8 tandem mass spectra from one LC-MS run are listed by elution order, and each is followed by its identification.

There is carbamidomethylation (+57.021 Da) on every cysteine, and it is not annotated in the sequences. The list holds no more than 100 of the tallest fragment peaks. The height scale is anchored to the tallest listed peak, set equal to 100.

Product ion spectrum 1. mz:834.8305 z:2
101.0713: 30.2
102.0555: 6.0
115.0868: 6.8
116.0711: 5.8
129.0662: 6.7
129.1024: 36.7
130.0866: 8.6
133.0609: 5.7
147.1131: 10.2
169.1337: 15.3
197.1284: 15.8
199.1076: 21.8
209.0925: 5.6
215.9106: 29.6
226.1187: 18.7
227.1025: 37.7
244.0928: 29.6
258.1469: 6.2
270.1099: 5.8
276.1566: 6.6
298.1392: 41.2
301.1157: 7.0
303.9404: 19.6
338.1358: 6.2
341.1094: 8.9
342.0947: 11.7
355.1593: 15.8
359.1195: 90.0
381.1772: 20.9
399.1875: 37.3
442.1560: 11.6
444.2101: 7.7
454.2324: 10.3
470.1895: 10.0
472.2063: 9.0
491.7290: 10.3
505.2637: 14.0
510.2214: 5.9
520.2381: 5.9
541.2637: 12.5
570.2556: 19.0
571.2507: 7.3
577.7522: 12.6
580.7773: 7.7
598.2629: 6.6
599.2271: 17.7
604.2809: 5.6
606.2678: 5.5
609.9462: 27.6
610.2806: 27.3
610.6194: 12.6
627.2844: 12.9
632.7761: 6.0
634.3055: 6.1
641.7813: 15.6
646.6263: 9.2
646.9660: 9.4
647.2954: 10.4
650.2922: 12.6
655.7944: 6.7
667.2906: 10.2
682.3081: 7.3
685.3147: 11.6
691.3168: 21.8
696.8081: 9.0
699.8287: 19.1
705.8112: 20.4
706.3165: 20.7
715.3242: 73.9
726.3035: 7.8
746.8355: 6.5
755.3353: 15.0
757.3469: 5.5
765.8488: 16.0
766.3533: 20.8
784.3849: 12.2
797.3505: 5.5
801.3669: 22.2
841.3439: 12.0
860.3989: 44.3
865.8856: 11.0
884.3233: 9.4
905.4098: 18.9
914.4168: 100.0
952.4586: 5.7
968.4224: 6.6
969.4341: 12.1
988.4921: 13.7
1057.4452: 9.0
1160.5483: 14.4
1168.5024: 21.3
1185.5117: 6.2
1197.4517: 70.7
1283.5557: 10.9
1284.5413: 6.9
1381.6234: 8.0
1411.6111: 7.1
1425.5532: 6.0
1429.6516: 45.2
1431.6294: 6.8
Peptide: DQDLPSEGCSSDACK, 0.90
Theoretical neutral mass: 1667.6403 Da; Share of listed intensity explained: 21%; Backbone bonds with an ion: 5 of 14; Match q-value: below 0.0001; Source protein: DDB1- and CUL4-associated factor 5 (Dcaf5, Q80T85); Position in protein: 719-733; Organism: Mus musculus
Labelled peaks: imm. Q at 101.0713; imm. E at 102.0555; y1-H2O at 129.1024; y1-NH3 at 130.0866; y1 at 147.1131; b2 at 244.0928; b3-H2O at 341.1094; b3-NH3 at 342.0947; b3 at 359.1195; a4 at 444.2101; b4 at 472.2063; y11 2+ at 599.2271; y8 at 884.3233; y11 at 1197.4517; y13 at 1425.5532

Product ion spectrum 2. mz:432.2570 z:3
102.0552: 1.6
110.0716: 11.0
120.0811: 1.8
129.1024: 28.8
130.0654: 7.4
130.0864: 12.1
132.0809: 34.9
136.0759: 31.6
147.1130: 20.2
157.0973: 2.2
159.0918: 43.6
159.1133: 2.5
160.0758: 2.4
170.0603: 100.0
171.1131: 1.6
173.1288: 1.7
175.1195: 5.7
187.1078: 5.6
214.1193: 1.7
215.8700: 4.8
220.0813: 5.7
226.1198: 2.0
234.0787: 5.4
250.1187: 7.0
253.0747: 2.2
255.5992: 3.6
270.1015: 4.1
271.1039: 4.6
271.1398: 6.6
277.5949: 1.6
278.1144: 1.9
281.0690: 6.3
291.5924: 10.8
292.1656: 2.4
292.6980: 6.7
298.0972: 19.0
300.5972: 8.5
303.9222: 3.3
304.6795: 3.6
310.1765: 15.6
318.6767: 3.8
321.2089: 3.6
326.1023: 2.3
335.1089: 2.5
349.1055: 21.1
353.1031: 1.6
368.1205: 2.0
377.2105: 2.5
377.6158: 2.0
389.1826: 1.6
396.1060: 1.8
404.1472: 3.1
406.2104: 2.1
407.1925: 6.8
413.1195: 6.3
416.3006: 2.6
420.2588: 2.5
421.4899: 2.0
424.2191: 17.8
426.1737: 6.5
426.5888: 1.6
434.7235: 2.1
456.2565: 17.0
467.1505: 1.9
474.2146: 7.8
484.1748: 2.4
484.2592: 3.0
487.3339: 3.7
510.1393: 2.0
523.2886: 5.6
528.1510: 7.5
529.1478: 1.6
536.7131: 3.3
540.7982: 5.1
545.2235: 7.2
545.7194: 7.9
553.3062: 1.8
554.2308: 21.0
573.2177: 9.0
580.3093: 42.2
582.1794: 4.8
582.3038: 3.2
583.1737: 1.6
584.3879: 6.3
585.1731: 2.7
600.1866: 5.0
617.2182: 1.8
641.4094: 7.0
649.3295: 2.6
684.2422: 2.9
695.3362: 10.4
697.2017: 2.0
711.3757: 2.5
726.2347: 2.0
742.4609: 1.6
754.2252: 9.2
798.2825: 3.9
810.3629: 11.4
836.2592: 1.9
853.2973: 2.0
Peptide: RLADPTGPALKR, 0.90
Theoretical neutral mass: 1293.7517 Da; Share of listed intensity explained: 9%; Backbone bonds with an ion: 7 of 11; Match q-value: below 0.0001; Source protein: Septin-9 (Septin9, Q80UG5); Position in protein: 18-29; Organism: Mus musculus
Labelled peaks: y1 at 175.1195; y5 2+ at 292.6980; b6-H2O 2+ at 318.6767; y6 2+ at 321.2089; y3 at 416.3006; y8 2+ at 420.2588; prec-NH3 3+ at 426.5888; b4 at 456.2565; y4 at 487.3339; b5 at 553.3062; y5 at 584.3879; y6 at 641.4094; b7 at 711.3757; y7 at 742.4609

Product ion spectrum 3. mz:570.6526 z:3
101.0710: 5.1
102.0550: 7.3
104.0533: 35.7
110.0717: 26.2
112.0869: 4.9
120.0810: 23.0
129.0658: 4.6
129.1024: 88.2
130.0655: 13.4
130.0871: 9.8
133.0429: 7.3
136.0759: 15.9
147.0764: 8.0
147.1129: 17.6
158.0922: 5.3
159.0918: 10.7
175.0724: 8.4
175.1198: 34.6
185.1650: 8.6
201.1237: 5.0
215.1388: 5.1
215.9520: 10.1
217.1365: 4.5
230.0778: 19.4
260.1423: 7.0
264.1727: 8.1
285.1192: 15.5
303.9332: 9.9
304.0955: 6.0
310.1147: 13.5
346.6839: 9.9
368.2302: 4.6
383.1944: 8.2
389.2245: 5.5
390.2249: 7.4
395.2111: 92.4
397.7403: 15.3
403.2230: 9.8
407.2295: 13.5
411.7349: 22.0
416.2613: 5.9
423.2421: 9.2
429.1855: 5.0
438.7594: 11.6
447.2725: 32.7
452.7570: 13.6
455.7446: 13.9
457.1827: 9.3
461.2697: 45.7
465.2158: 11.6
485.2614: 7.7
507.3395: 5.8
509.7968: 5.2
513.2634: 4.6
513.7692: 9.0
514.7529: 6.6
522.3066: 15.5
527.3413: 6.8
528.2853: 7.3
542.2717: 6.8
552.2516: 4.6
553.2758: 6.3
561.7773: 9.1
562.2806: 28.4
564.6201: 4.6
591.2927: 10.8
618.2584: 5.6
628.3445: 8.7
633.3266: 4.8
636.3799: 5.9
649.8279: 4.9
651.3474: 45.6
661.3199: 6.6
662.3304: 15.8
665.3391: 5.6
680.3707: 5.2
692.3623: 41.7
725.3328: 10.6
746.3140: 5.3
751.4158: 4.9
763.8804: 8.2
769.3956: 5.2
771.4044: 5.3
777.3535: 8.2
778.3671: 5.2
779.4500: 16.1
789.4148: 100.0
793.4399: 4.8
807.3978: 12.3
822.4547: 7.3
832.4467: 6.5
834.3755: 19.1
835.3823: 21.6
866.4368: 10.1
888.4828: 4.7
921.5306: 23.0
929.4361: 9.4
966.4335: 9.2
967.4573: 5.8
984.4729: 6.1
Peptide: KKIHEWVPPSTPYK, 0.99
Theoretical neutral mass: 1708.9301 Da; Share of listed intensity explained: 43%; Backbone bonds with an ion: 8 of 13; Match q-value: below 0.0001; Source protein: NADH dehydrogenase [ubiquinone] 1 alpha subcomplex subunit 12 (Ndufa12, Q7TMF3); Position in protein: 132-145; Organism: Mus musculus
Labelled peaks: imm. E at 102.0550; imm. H at 110.0717; b2 2+ at 129.1024; y1-NH3 at 130.0871; imm. Y at 136.0759; y2-NH3 2+ at 147.0764; y1 at 147.1129; imm. W at 159.0918; y6 2+ at 346.6839; int PPST at 383.1944; y7 2+ at 395.2111; b6-NH3 2+ at 403.2230; y3 at 407.2295; b6 2+ at 411.7349; b7-NH3 2+ at 452.7570; b7 2+ at 461.2697; b4 at 507.3395; b8 2+ at 509.7968; b5 at 636.3799; y6 at 692.3623; y7-H2O at 771.4044; y7 at 789.4148; b6 at 822.4547; y8 at 888.4828; b7 at 921.5306

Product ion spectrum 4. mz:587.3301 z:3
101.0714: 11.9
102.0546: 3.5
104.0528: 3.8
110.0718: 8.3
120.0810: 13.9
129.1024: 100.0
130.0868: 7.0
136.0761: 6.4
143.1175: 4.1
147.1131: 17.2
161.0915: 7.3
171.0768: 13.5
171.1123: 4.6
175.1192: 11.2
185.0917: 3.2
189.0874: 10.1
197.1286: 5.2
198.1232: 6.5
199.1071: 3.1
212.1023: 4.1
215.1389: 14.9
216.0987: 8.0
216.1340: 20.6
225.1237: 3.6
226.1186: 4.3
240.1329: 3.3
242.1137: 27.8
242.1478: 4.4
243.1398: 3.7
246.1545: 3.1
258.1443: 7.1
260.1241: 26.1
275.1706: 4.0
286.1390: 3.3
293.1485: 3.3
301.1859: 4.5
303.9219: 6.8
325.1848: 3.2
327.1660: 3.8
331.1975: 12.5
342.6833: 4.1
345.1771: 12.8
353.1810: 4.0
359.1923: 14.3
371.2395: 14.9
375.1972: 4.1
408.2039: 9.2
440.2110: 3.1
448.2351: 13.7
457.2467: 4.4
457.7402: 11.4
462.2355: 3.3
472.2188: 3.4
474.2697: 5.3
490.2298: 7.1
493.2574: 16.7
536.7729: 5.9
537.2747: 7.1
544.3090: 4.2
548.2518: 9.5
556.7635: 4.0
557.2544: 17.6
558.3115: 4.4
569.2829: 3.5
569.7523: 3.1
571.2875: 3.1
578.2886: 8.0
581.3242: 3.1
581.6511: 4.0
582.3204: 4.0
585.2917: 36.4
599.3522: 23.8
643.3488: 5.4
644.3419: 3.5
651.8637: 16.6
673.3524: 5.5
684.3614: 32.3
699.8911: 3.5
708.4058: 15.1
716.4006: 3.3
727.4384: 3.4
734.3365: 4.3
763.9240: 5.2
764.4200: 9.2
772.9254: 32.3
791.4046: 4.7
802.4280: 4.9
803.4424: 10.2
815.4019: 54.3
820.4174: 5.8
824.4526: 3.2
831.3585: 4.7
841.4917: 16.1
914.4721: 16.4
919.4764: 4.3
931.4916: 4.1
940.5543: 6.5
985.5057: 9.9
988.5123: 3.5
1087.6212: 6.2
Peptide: SKEISQFVNKPNLQK, 0.99
Theoretical neutral mass: 1758.9628 Da; Share of listed intensity explained: 41%; Backbone bonds with an ion: 10 of 14; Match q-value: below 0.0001; Source protein: Golgb1 protein (Golgb1, B2RWW2); Position in protein: 439-453; Organism: Mus musculus
Labelled peaks: imm. Q at 101.0714; imm. E at 102.0546; imm. F at 120.0810; y1-H2O at 129.1024; y1-NH3 at 130.0868; y1 at 147.1131; b2-H2O at 198.1232; b2-NH3 at 199.1071; b2 at 216.1340; y4-NH3 2+ at 243.1398; y2-NH3 at 258.1443; y2 at 275.1706; int PNL at 325.1848; b3-H2O at 327.1660; b3 at 345.1771; int SQFV at 462.2355; y9 2+ at 544.3090; b10 2+ at 581.3242; prec-NH3 3+ at 581.6511; y5-NH3 at 582.3204; y5 at 599.3522; y11-NH3 2+ at 643.3488; y11 2+ at 651.8637; b6 at 673.3524; y12-NH3 2+ at 699.8911; y12 2+ at 708.4058; y6 at 727.4384; y13-H2O 2+ at 763.9240; y13-NH3 2+ at 764.4200; y13 2+ at 772.9254; b7 at 820.4174; y7-NH3 at 824.4526; y7 at 841.4917; b8 at 919.4764; y8 at 940.5543; y9 at 1087.6212

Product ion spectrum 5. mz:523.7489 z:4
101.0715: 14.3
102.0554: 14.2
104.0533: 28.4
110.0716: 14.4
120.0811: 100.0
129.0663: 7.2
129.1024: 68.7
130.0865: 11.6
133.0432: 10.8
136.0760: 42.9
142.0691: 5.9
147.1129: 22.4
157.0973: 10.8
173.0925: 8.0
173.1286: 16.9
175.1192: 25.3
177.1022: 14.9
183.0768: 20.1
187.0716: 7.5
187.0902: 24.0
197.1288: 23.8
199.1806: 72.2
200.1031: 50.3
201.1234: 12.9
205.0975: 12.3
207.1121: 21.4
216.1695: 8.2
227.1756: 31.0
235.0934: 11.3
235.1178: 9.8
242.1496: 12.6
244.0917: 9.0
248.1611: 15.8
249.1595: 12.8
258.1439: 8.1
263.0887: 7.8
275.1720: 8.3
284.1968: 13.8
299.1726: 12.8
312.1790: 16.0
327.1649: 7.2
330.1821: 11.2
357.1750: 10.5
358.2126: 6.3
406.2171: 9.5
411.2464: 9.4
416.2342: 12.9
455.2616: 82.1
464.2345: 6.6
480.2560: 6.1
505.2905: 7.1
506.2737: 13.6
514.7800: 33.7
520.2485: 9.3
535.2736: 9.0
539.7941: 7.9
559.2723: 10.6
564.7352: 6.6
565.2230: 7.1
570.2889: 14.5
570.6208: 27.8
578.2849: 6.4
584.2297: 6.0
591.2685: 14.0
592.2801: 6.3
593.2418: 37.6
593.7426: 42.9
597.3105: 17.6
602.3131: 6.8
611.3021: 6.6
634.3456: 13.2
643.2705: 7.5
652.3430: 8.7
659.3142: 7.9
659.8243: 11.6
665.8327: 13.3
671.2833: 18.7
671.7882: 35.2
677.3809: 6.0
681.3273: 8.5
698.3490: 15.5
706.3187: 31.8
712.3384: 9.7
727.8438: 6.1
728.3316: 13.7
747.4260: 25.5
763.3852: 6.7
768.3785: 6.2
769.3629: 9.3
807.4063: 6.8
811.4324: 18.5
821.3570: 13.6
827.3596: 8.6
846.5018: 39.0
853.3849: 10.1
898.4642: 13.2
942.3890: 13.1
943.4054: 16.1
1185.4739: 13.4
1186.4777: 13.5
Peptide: MMPHANKVTQTFGENMQK, 0.99
Theoretical neutral mass: 2090.9700 Da; Share of listed intensity explained: 23%; Backbone bonds with an ion: 9 of 17; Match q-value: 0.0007; Source protein: Apolipoprotein A-IV (Apoa4, P06728); Position in protein: 113-130; Organism: Mus musculus
Labelled peaks: imm. Q at 101.0715; imm. E at 102.0554; imm. M at 104.0533; imm. H at 110.0716; imm. F at 120.0811; y1-H2O at 129.1024; y1-NH3 at 130.0865; y1 at 147.1129; a2 at 235.0934; y2-NH3 at 258.1439; b2 at 263.0887; y2 at 275.1720; y3 at 406.2171; y4 at 520.2485; y15 3+ at 578.2849; y10 2+ at 592.2801; b11-H2O 2+ at 611.3021; y6 at 706.3187; y7 at 853.3849
Looks chimeric with: ILGVGGEDDDGEVHR/3 at m/z 523.25, with y1 at 175.1192; b2 at 227.1756; b3 at 284.1968; y2 at 312.1790; y3 at 411.2464; y5 at 597.3105; y6 at 712.3384; y7 at 827.3596; y8 at 942.3890; y11 at 1185.4739

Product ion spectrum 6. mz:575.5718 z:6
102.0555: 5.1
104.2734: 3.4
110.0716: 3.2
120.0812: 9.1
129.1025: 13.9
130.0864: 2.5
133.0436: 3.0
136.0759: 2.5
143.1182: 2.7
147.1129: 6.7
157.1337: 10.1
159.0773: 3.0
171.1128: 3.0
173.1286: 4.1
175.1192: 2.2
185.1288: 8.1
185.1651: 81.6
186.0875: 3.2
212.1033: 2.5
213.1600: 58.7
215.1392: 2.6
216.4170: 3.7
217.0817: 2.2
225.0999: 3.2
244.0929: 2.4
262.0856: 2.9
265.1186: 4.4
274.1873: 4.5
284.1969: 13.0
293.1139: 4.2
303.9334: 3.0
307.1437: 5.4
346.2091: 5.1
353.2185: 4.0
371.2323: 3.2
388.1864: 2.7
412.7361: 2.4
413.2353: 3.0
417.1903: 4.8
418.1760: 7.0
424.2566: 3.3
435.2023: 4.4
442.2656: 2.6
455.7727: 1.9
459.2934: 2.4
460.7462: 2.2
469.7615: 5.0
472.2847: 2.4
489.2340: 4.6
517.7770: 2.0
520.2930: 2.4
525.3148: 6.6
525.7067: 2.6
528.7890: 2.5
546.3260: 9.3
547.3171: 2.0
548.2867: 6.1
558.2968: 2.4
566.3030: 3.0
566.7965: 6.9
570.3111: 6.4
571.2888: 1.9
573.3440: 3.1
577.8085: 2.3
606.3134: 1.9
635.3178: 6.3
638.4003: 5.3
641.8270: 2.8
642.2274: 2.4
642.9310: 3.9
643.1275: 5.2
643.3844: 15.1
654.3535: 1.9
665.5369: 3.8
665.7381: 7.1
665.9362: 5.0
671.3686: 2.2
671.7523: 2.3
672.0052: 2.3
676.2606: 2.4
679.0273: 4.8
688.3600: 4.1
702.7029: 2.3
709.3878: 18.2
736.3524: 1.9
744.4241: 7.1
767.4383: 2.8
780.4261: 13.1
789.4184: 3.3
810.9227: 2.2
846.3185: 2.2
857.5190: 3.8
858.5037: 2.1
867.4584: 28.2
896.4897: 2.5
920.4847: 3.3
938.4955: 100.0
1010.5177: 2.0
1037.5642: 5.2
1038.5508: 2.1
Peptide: CETNHFGFGPEGCKPCDCHHEGSLSLQCK, 0.90
Theoretical neutral mass: 3447.3948 Da; Share of listed intensity explained: 13%; Backbone bonds with an ion: 8 of 28; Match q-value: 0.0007; Source protein: Laminin subunit gamma-1 (Lamc1, P02468); Position in protein: 966-994; Organism: Mus musculus
Labelled peaks: imm. E at 102.0555; imm. H at 110.0716; imm. F at 120.0812; y1-H2O at 129.1025; y1-NH3 at 130.0864; a1 at 133.0436; y1 at 147.1129; a2 at 262.0856; y2 at 307.1437; y3-H2O at 417.1903; y3-NH3 at 418.1760; y3 at 435.2023; b9 2+ at 525.7067; y4 at 548.2867; y5 at 635.3178; b5 at 642.2274; b7 at 846.3185
Looks chimeric with: LVASAYSIAQK/2 at m/z 575.83, with b2 at 213.1600; b3 at 284.1969; y3 at 346.2091; b5 at 442.2656; y4 at 459.2934; y5 at 546.3260; y6 at 709.3878; y7 at 780.4261; y8 at 867.4584; y9 at 938.4955; y10 at 1037.5642

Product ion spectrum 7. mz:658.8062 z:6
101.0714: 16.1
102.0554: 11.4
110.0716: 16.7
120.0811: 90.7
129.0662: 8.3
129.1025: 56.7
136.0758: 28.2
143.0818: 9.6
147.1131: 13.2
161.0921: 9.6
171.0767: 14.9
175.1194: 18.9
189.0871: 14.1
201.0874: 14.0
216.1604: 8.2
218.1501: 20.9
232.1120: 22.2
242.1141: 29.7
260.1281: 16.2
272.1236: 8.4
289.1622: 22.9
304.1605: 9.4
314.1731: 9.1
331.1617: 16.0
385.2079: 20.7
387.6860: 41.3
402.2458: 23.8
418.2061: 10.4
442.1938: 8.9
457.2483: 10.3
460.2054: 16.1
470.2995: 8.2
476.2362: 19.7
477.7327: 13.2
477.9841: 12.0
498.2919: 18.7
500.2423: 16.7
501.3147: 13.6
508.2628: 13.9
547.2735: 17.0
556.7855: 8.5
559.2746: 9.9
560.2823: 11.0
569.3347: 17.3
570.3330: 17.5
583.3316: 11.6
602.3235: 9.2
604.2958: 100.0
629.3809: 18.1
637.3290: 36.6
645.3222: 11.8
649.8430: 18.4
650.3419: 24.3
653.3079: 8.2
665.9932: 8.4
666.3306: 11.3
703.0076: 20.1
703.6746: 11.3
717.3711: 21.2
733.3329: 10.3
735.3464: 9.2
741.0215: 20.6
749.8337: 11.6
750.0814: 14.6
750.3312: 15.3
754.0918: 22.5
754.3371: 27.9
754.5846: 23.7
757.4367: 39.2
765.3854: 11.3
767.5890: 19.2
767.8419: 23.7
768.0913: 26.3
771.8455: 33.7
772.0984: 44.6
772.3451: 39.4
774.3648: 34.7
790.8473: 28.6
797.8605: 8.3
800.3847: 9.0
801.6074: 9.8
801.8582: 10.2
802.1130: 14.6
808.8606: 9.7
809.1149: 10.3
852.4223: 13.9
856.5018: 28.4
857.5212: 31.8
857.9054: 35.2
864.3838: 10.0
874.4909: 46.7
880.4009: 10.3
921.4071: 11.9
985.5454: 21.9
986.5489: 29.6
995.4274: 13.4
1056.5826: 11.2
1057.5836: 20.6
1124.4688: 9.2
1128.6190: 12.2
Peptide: DRVHHEPQLSDKVHNDAQNFDYDHDAFLGAEEAK, 0.90
Theoretical neutral mass: 3946.7895 Da; Share of listed intensity explained: 32%; Backbone bonds with an ion: 15 of 33; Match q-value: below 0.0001; Source protein: Calumenin (Calu, O35887); Position in protein: 26-59; Organism: Mus musculus
Labelled peaks: imm. Q at 101.0714; imm. E at 102.0554; imm. H at 110.0716; imm. F at 120.0811; y1-H2O at 129.1025; imm. Y at 136.0758; y1 at 147.1131; y2 at 218.1501; b6 2+ at 387.6860; y4 at 476.2362; b8 2+ at 500.2423; b4 at 508.2628; y5 at 547.2735; b9 2+ at 556.7855; b14 3+ at 560.2823; y6 at 604.2958; b5 at 645.3222; b18 3+ at 703.0076; y13 2+ at 733.3329; b19 3+ at 741.0215; b6 at 774.3648; y14 2+ at 790.8473; y15 2+ at 864.3838; y16 2+ at 921.4071
Looks chimeric with: STAAEVQQVLNR/2 at m/z 658.35, with y1 at 175.1194; b2 at 189.0871; y2 at 289.1622; b4 at 331.1617; y3 at 402.2458; b5 at 460.2054; y4 at 501.3147; b6 at 559.2746; y6 at 757.4367; y7 at 856.5018; y8 at 985.5454; y9 at 1056.5826

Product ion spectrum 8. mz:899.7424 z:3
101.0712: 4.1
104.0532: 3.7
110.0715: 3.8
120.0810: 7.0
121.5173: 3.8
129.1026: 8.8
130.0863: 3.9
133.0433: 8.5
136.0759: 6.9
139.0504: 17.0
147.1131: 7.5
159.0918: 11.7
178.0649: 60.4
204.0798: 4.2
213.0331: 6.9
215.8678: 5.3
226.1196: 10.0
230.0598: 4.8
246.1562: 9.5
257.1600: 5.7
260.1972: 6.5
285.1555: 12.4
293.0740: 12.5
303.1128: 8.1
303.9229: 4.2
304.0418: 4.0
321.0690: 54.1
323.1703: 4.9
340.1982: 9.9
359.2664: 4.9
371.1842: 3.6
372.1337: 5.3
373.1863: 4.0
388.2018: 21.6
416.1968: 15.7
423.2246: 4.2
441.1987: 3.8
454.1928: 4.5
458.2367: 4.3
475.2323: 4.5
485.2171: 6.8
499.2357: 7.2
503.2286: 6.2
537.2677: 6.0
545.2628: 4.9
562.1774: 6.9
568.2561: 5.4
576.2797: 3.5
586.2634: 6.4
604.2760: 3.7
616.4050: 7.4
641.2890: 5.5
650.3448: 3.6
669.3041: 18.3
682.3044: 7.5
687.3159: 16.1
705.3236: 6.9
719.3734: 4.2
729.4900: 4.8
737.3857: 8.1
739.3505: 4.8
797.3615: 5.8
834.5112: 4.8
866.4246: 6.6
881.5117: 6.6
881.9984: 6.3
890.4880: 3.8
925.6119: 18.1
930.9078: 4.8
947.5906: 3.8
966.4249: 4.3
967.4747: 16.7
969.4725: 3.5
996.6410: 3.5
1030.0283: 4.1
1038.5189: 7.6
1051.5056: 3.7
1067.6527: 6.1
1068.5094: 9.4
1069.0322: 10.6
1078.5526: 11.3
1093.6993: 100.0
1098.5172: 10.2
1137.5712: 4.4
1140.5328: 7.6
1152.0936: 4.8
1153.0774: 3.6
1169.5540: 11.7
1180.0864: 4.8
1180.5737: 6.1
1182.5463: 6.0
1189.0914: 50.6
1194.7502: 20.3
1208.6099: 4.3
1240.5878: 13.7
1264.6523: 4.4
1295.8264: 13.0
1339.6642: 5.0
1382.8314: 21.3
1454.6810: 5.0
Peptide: CCPGSPDIDKLDVAAMTESLNFEK, 0.99
Theoretical neutral mass: 2696.2132 Da; Share of listed intensity explained: 29%; Backbone bonds with an ion: 14 of 23; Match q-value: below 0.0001; Source protein: Epithelial splicing regulatory protein 1 (Esrp1, Q3US41); Position in protein: 146-169; Organism: Mus musculus
Labelled peaks: imm. M at 104.0532; imm. F at 120.0810; y1-H2O at 129.1026; y1-NH3 at 130.0863; a1 at 133.0433; y1 at 147.1131; a2 at 293.0740; b2 at 321.0690; y3 at 423.2246; int PDID at 441.1987; int PGSPD at 454.1928; y8-H2O 2+ at 475.2323; y4 at 537.2677; b5 at 562.1774; y10-H2O 2+ at 576.2797; y5 at 650.3448; y6-H2O at 719.3734; y6 at 737.3857; y7 at 866.4246; y8 at 967.4747; y9 at 1098.5172; y10 at 1169.5540; y22-H2O 2+ at 1180.0864; y22-NH3 2+ at 1180.5737; y22 2+ at 1189.0914; y11 at 1240.5878; y12 at 1339.6642; y13 at 1454.6810

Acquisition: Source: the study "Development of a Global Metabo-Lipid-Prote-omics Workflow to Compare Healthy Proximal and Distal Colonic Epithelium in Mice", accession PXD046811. The sample comes from Mus musculus. Experimental condition: genotype: wild type; health: healthy. The proteins were cleaved with trypsin. Tandem mass spectra were obtained on Q Exactive HF-X by means of HCD fragmentation.